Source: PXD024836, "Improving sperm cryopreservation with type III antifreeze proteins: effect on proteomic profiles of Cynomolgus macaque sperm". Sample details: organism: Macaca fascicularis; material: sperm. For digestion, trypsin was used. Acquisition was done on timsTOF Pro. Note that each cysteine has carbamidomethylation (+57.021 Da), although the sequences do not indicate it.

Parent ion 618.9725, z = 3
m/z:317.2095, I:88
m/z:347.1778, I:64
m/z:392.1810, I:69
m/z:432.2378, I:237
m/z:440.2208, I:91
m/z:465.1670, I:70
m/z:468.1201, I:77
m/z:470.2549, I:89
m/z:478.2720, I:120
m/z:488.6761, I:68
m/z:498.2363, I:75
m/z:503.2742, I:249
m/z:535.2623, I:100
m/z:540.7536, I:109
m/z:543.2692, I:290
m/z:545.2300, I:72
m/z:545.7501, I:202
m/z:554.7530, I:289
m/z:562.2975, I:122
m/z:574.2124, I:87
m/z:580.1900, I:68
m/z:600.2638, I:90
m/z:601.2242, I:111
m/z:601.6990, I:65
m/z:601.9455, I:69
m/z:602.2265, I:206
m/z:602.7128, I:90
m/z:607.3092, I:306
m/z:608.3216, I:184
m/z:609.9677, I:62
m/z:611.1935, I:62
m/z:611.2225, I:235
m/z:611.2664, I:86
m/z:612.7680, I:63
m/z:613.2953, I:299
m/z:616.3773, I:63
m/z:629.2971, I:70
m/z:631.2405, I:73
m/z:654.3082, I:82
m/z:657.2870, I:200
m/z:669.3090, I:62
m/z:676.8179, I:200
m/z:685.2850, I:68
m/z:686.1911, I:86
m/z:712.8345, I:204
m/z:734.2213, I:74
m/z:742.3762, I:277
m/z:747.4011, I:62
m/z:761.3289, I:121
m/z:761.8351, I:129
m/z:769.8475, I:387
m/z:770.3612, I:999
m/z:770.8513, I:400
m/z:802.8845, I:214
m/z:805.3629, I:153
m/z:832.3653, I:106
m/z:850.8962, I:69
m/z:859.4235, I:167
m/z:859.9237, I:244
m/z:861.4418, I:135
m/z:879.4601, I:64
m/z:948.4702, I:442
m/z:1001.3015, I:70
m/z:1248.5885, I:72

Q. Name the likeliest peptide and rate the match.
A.
1) HLNLEYHSNMIADAVK, probability 99%

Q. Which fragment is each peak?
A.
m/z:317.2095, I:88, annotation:y3
m/z:347.1778, I:64, annotation:b3-H2O
m/z:392.1810, I:69, annotation:?
m/z:432.2378, I:237, annotation:y4
m/z:440.2208, I:91, annotation:?
m/z:465.1670, I:70, annotation:?
m/z:468.1201, I:77, annotation:?
m/z:470.2549, I:89, annotation:int(LNLE)
m/z:478.2720, I:120, annotation:b4
m/z:488.6761, I:68, annotation:?
m/z:498.2363, I:75, annotation:?
m/z:503.2742, I:249, annotation:y5
m/z:535.2623, I:100, annotation:?
m/z:540.7536, I:109, annotation:?
m/z:543.2692, I:290, annotation:y10 2+
m/z:545.2300, I:72, annotation:?
m/z:545.7501, I:202, annotation:b9-H2O 2+
m/z:554.7530, I:289, annotation:b9 2+
m/z:562.2975, I:122, annotation:?
m/z:574.2124, I:87, annotation:?
m/z:580.1900, I:68, annotation:?
m/z:600.2638, I:90, annotation:?
m/z:601.2242, I:111, annotation:?
m/z:601.6990, I:65, annotation:?
m/z:601.9455, I:69, annotation:?
m/z:602.2265, I:206, annotation:?
m/z:602.7128, I:90, annotation:?
m/z:607.3092, I:306, annotation:b5
m/z:608.3216, I:184, annotation:?
m/z:609.9677, I:62, annotation:?
m/z:611.1935, I:62, annotation:?
m/z:611.2225, I:235, annotation:?
m/z:611.2664, I:86, annotation:b10-H2O 2+
m/z:612.7680, I:63, annotation:?
m/z:613.2953, I:299, annotation:parent-NH3 3+
m/z:616.3773, I:63, annotation:?
m/z:629.2971, I:70, annotation:?
m/z:631.2405, I:73, annotation:?
m/z:654.3082, I:82, annotation:?
m/z:657.2870, I:200, annotation:?
m/z:669.3090, I:62, annotation:?
m/z:676.8179, I:200, annotation:b11 2+
m/z:685.2850, I:68, annotation:?
m/z:686.1911, I:86, annotation:?
m/z:712.8345, I:204, annotation:?
m/z:734.2213, I:74, annotation:?
m/z:742.3762, I:277, annotation:a6
m/z:747.4011, I:62, annotation:y7
m/z:761.3289, I:121, annotation:b13-NH3 2+
m/z:761.8351, I:129, annotation:b13-NH3 2+ isotope
m/z:769.8475, I:387, annotation:b13 2+
m/z:770.3612, I:999, annotation:b6
m/z:770.8513, I:400, annotation:?
m/z:802.8845, I:214, annotation:y14 2+
m/z:805.3629, I:153, annotation:b14 2+
m/z:832.3653, I:106, annotation:?
m/z:850.8962, I:69, annotation:y15-NH3 2+
m/z:859.4235, I:167, annotation:y15 2+
m/z:859.9237, I:244, annotation:y15 2+ isotope
m/z:861.4418, I:135, annotation:y8
m/z:879.4601, I:64, annotation:?
m/z:948.4702, I:442, annotation:y9
m/z:1001.3015, I:70, annotation:?
m/z:1248.5885, I:72, annotation:y11

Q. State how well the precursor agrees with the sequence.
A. That is an error of -7.4 ppm, since the calculated m/z is 618.9771.

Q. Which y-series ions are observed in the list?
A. y3, y4, y5, y7, y8, y9, y10, y11, y14 and y15.

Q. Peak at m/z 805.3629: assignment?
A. m/z 805.3629: b14 2+, the first 14 residues (HLNLEYHSNMIADA), charge 2+.

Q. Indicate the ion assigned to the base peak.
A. For m/z 770.3612, the assignment is b6: the first 6 residues (HLNLEY), charge 1+.